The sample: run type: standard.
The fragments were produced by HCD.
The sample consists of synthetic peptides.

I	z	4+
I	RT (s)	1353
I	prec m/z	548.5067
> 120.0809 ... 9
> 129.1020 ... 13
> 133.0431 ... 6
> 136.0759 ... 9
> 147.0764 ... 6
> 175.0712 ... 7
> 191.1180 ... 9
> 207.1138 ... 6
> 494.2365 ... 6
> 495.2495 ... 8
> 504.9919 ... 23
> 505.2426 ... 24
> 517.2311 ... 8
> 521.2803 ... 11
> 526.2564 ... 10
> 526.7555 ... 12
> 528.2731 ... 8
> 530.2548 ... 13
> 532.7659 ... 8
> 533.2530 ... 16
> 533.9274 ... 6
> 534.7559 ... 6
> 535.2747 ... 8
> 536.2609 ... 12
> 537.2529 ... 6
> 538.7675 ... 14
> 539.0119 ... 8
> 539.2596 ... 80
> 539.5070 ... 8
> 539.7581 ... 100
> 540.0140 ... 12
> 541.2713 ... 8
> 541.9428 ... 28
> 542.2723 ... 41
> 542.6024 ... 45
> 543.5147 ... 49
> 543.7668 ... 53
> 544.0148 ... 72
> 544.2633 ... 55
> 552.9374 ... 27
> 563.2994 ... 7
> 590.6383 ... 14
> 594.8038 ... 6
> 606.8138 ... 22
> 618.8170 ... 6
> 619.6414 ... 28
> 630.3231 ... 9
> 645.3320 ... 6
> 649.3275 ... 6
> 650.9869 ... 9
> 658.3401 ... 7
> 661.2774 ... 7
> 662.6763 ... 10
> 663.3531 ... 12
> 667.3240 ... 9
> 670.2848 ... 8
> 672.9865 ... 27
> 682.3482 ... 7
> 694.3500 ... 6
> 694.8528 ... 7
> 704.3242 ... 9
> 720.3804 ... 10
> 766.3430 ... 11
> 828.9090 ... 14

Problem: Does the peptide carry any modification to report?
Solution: Yes, this peptide carries carbamidomethylation on C3 and carbamidomethylation on C7.

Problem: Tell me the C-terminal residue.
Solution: Arginine, symbol R.

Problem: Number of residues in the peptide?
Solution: Its length is 19 residues.

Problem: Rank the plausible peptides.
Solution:
#1 SSC(cam)SLGC(cam)NLSQTHSLNNRR - secure, 99%

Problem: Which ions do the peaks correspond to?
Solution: y9++ = 563.2994, y10++ +S = 606.8138, y11++ +L = 663.3531, y12++ +N = 720.3804, y13+++ +C(cam) = 533.9274, y14++ +G = 828.9090, y14+++ = 552.9374, y15+++ +L = 590.6383, y16+++ +S = 619.6414, y17+++ +C(cam) = 672.9865, y17++++ = 504.9919, b2 +SS = 175.0712, y4-NH3 = 542.2723, a2 = 147.0764, p-H2O++++ = 544.0148, imm C(cam) = 133.0431, y17++++ isotope = 505.2426, p-H2O++++ isotope = 544.2633